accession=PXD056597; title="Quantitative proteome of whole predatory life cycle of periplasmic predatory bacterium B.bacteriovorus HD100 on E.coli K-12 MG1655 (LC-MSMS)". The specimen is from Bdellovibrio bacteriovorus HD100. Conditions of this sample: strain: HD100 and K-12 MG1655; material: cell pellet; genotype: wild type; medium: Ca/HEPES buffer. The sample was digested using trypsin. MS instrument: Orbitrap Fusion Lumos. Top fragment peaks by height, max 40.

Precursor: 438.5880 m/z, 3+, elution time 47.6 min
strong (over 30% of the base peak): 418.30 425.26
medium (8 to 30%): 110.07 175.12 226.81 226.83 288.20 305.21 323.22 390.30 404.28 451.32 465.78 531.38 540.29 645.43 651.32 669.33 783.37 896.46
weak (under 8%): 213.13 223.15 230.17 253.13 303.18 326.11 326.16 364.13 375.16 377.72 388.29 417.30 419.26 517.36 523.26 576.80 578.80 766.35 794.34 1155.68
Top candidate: [+304.2071]-LINEDHIR
Certainty: firm
Precursor error: -0.2 ppm | Intensity explained: 64% | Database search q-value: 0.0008 | Protein match: Phosphate-specific transport system accessory protein PhoU (phoU, Q6MP49)
Fragment ions: 418.30 (b1), 425.26 (y3), 175.12 (y1), 390.30 (a1), 305.21 (cleaved tag), 110.07 (imm. H), 783.37 (y6), 288.20 (y2), 531.38 (b2), 669.33 (y5), 540.29 (y4), 651.32 (y5-H2O), 896.46 (y7), 645.43 (b3), 766.35 (y6-NH3), 326.16 (y5-H2O++), 213.13 (y3++), 523.26 (y4-NH3)